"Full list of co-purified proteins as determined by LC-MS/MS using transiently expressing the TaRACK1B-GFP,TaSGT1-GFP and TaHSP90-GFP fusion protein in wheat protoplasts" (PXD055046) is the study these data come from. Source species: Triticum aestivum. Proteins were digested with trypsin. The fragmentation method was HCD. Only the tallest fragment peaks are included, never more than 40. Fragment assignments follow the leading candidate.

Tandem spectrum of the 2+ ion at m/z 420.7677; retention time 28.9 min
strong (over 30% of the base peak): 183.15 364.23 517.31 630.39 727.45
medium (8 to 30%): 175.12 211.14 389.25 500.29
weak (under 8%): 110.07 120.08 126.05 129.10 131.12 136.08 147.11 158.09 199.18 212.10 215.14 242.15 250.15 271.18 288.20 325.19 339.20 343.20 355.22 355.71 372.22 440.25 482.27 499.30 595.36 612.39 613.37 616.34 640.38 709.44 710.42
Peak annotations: 158.09: y1-NH3, 175.12: y1, 183.15: a2, 211.14: b2, 215.14: internal TI, 242.15: internal LQ, 250.15: y4-H2O++, 271.18: y2-NH3, 288.20: y2, 325.19: internal LQT-H2O, 339.20: internal PLQ, 343.20: internal LQT, 355.22: y6-H2O++, 355.71: y6-NH3++, 364.23: y6++, 372.22: y3-NH3, 389.25: y3, 440.25: internal PLQT, 499.30: y4-H2O, 500.29: y4-NH3, 517.31: y4, 612.39: y5-H2O, 613.37: y5-NH3, 630.39: y5, 709.44: y6-H2O, 710.42: y6-NH3, 727.45: y6
Candidate sequences:
1. LPLQTIR [0.99]
Mods: none
Elemental formula: C38H69N11O10
Theoretical neutral mass: 839.5229 Da
Error: -2.4 ppm
Neutral mass: 839.521 Da
Order taken from the database: none